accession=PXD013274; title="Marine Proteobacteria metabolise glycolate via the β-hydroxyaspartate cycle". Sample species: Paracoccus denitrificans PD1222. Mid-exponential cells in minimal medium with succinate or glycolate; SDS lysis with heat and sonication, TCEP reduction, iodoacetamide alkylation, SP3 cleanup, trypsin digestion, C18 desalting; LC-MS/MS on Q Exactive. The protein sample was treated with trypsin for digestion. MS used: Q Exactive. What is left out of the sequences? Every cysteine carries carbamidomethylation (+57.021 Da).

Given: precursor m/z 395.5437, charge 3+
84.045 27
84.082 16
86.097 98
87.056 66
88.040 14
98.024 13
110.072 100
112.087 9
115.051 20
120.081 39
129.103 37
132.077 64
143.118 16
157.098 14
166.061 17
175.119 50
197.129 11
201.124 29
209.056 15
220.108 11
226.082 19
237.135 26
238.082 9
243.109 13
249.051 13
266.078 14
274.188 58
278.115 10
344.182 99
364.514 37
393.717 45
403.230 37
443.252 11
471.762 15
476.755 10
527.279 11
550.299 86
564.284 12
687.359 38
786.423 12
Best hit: NQGVVHFEVR, probability 0.99
Formula: C52H81N17O15
Calculated mass: 1183.6098 Da
Precursor error: -0.5 ppm
Bond coverage: 8 of 9
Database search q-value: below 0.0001
From protein: Peptidase M23B (Pden_2729, A1B5L9)
Organism: Paracoccus denitrificans
Precursor neutral mass: 1183.609 Da
Order taken from the database: N1-Q2
Marked peaks:
84.05	immonium E-H2O
87.06	a1
110.07	immonium H
112.09	immonium R-NH3
120.08	immonium F
129.10	GV-CO internal
157.10	GV internal
175.12	y1
226.08	b2-NH3
237.14	VH internal
243.11	b2
274.19	y2
344.18	y5²⁺
393.72	y6²⁺
403.23	y3
443.25	y7²⁺
471.76	y8²⁺
527.28	y9-NH3²⁺
550.30	y4
687.36	y5
786.42	y6